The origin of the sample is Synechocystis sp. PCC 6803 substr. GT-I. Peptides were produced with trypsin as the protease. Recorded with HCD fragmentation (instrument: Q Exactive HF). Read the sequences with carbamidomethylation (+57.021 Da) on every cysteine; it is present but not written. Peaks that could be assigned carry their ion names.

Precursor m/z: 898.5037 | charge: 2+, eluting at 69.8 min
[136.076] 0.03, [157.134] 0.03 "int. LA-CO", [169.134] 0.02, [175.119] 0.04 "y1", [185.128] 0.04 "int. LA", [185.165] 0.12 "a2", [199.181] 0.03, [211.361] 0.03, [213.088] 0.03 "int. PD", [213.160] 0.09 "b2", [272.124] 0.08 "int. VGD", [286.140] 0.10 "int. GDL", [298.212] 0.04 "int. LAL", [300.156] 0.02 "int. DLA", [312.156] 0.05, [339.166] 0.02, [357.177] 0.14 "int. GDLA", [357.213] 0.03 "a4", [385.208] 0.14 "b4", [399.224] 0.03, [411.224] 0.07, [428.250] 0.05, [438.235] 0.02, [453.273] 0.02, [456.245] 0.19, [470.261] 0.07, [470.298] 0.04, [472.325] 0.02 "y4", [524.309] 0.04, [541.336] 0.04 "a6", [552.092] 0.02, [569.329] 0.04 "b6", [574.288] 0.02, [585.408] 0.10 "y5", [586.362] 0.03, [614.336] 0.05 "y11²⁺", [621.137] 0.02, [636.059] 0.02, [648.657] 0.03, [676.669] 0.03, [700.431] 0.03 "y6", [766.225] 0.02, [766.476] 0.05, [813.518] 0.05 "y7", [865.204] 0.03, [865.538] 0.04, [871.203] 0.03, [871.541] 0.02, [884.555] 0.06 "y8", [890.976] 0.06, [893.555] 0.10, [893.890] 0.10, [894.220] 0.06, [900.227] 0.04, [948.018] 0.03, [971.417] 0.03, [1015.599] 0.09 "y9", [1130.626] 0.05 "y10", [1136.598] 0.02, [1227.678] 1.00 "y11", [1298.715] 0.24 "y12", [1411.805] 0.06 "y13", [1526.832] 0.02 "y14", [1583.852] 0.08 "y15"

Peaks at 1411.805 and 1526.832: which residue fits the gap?
With a residue mass of 115.027, aspartate (D) matches the gap of 115.027.

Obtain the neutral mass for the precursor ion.
Result 1794.993 Da; calc: (m/z − 1.00728) × 2.

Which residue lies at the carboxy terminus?
It is arginine (R).

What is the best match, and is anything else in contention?
- IVGDLAPDMALDLALLR	very high

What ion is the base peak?
Peak at m/z 1227.678, assigned y11: the last 11 residues (PDMALDLALLR), charge 1+.

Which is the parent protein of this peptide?
Slr5058 protein (slr5058, Q6ZES2), residues 631 to 647.

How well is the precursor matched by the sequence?
With a calculated m/z of 898.5030, the error comes to +0.8 ppm.